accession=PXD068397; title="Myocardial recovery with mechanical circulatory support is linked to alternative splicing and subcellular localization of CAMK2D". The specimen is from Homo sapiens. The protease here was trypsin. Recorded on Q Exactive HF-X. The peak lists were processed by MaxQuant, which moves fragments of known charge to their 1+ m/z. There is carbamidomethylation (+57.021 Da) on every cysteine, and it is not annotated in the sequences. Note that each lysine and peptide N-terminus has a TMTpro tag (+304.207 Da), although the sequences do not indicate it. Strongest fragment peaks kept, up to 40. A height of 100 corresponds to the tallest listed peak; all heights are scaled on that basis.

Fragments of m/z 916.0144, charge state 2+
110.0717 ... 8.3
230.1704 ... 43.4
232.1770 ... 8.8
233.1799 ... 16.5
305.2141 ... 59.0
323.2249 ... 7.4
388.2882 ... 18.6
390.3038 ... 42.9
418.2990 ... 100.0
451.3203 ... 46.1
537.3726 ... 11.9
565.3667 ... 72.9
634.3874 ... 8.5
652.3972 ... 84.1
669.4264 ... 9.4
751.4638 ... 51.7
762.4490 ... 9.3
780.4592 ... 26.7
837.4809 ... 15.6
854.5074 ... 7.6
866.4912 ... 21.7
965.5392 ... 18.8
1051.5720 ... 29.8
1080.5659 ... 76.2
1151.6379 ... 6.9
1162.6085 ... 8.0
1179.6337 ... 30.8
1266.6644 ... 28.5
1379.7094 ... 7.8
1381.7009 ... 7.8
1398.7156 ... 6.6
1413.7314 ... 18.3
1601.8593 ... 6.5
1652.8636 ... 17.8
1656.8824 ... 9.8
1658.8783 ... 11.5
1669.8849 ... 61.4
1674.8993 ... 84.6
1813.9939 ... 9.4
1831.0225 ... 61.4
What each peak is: y1 +K at 451.3203, y4 +VSN at 751.4638, y5 +D at 866.4912, y7 +GQ at 1051.5720, y10 +FSQ at 1413.7314, b1 +L at 418.2990, b2 +F at 565.3667, b3 +S at 652.3972, b4 +Q at 780.4592, b5 +G at 837.4809, b6 +Q at 965.5392, b7 +D at 1080.5659, b8 +V at 1179.6337, b9 +S at 1266.6644, b3-H2O at 634.3874, b4-H2O at 762.4490, b8-NH3 at 1162.6085, a1 at 390.3038, a2 at 537.3726, a8 at 1151.6379, precursor at 1831.0225, tag ion at 305.2141
Sequences that fit:
1. LFSQGQDVSNK - 99%
Mods: only the fixed ones
Formula: C68[13C]14H133N17[15N]4O25
Mass error: +0.5 ppm
Share of listed intensity explained: 71%
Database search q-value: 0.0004
Protein's organism: Homo sapiens
Observed mass: 1830.014 Da